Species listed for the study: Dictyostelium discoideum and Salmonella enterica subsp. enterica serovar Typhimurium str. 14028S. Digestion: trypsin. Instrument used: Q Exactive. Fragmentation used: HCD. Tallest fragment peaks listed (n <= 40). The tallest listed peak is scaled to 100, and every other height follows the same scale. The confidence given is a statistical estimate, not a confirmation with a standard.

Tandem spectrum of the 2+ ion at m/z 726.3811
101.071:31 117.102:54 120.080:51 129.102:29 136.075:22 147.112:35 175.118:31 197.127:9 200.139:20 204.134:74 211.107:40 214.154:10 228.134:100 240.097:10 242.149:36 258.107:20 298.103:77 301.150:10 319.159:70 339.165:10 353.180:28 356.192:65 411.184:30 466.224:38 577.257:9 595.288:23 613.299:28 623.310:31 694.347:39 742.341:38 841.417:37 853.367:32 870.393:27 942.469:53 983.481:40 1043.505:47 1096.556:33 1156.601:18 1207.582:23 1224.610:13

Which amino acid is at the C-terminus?
Lysine [K].

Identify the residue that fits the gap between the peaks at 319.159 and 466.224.
The gap equals 147.065 and corresponds to phenylalanine (F), which has a residue mass of 147.068.

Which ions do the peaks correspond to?
147.112 is y(1); 204.134 is y(2); 319.159 is y(3); 466.224 is y(4); 613.299 is y(5); 742.341 is y(6); 870.393 is y(7); 983.481 is y(8); 1096.556 is y(9); 1224.610 is y(10); 228.134 is b(2); 356.192 is b(3); 129.102 is y(1)-H2O; 301.150 is y(3)-H2O; 853.367 is y(7)-NH3; 1207.582 is y(10)-NH3; 211.107 is b(2)-NH3; 339.165 is b(3)-NH3; 200.139 is a(2); 214.154 is int. QL-CO; 240.097 is int. QE-H2O; 242.149 is int. QL; 258.107 is int. QE; 101.071 is imm. Q; 120.080 is imm. F

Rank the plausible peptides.
1) VQQLLQEFFN[Deamidated]GK, firm, 99%

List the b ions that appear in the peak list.
b2 and b3.

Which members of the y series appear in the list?
y1, y2, y3, y4, y5, y6, y7, y8, y9 and y10.

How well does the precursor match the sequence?
By calculation the m/z is 726.3801, which means an error of +1.4 ppm.